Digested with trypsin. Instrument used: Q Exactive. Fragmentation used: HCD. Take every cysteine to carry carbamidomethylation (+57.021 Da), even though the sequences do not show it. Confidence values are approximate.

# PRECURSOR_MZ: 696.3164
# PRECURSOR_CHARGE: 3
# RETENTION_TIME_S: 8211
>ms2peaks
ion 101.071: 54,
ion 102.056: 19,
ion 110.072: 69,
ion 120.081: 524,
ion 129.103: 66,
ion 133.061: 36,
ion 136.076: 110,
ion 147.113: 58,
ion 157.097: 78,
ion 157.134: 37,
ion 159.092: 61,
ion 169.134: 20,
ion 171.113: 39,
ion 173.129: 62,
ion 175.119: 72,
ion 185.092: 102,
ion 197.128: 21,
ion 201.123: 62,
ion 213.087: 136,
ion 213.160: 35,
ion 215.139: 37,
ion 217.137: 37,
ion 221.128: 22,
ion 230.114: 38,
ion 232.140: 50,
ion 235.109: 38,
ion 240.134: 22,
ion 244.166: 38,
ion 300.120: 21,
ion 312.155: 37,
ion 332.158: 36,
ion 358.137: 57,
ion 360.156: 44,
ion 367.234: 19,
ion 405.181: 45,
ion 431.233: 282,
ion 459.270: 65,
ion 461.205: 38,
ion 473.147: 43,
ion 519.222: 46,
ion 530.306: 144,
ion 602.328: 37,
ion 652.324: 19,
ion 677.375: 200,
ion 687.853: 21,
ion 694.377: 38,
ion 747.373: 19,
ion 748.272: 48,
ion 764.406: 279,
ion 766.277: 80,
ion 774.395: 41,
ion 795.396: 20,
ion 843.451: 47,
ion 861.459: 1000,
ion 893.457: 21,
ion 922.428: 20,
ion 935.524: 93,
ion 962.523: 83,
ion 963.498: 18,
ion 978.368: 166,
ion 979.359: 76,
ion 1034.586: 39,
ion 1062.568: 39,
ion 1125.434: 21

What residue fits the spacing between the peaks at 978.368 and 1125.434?
The interval measures 147.066 and matches phenylalanine (F), residue mass 147.068.

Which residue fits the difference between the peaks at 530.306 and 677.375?
The gap equals 147.069 and corresponds to phenylalanine (F), which has a residue mass of 147.068.

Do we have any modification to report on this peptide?
Yes: oxidation on M4.

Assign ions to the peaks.
imm. F = 120.081 | SP-CO internal = 157.097 | LG internal = 171.113 | a2 = 173.129 | y1 = 175.119 | SP internal = 185.092 | b2 = 201.123 | PD internal = 213.087 | y2 = 232.140 | SF internal = 235.109 | b3-H2O = 240.134 | SPD internal = 300.120 | PSF internal = 332.158 | PDF internal = 360.156 | b4 = 405.181 | y8^2+ = 431.233 | y4 = 459.270 | PDFT internal = 461.205 | b5 = 519.222 | y5 = 530.306 | y12-H2O^2+ = 652.324 | y6 = 677.375 | y7-NH3 = 747.373 | b7-H2O = 748.272 | y7 = 764.406 | y8-H2O = 843.451 | y8 = 861.459 | b9 = 978.368 | b10 = 1125.434

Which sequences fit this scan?
LSGM[Oxidation]NCSPDFTPSFANLGR
How sure: very high
Also possible: n/a

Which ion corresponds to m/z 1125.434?
That's b10 at m/z 1125.434, in other words the first 10 residues (LSGMNCSPDF), charge 1+.

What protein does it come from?
Eukaryotic translation initiation factor 4 gamma 1 (EIF4G1, A0A8V0Z8Y0, Gallus gallus), residues 717 to 735.